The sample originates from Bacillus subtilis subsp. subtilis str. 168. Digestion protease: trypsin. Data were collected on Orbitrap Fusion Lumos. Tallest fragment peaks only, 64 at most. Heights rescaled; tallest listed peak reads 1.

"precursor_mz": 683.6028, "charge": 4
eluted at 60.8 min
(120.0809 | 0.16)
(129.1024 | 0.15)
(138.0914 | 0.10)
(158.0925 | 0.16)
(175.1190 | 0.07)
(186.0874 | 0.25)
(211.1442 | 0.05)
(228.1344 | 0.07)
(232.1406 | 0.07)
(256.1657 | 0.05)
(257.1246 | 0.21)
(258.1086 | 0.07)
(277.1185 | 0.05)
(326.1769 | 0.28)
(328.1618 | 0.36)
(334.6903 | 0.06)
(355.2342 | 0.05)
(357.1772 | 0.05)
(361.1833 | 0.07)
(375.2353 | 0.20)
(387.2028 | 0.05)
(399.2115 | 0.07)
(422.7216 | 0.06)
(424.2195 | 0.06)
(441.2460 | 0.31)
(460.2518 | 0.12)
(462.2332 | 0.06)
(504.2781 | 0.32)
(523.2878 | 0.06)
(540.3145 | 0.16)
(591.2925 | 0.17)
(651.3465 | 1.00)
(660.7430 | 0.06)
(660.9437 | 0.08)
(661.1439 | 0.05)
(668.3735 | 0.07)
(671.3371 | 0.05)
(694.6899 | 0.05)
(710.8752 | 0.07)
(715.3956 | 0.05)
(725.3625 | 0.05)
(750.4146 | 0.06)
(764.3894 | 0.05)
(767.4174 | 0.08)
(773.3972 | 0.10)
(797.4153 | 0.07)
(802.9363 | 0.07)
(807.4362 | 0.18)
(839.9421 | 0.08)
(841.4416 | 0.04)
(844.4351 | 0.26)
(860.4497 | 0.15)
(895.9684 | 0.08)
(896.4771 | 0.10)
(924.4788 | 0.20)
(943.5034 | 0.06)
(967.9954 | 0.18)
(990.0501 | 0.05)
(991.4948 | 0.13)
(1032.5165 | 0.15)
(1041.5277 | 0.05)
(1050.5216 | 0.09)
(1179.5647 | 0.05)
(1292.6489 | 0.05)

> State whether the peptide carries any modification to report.
Modifications to report: none.

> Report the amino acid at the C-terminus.
Arginine, written R.

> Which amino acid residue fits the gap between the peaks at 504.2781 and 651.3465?
gap=147.0684; residue=phenylalanine (F); residue mass=147.0684

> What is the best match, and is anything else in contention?
NAAAIVQESGADALKLEGGEGVFESIR - 0.99

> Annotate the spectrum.
m/z 120.0809: imm(F)
m/z 158.0925: a2
m/z 175.1190: y1
m/z 186.0874: b2
m/z 228.1344: VQ internal
m/z 256.1657: AAI internal
m/z 257.1246: b3
m/z 258.1086: QE internal
m/z 277.1185: FE internal
m/z 326.1769: y5^2+
m/z 328.1618: b4
m/z 355.2342: AAIV internal
m/z 357.1772: VQE internal
m/z 375.2353: y3
m/z 424.2195: b5-NH3
m/z 441.2460: b5
m/z 504.2781: y4
m/z 523.2878: b6-NH3
m/z 540.3145: b6
m/z 651.3465: y5
m/z 668.3735: b7
m/z 710.8752: y13^2+
m/z 750.4146: y6
m/z 764.3894: y22^3+
m/z 767.4174: y14^2+
m/z 797.4153: b8
m/z 802.9363: y15^2+
m/z 807.4362: y7
m/z 841.4416: b17^2+
m/z 860.4497: y16^2+
m/z 895.9684: y17^2+
m/z 896.4771: y17^2+ iso1
m/z 924.4788: y18^2+
m/z 967.9954: y19^2+
m/z 991.4948: b21^2+
m/z 1032.5165: y20^2+
m/z 1050.5216: y10
m/z 1179.5647: y11
m/z 1292.6489: y12

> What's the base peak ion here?
m/z 651.3465 corresponds to y5, i.e. the last 5 residues (FESIR), charge 1+.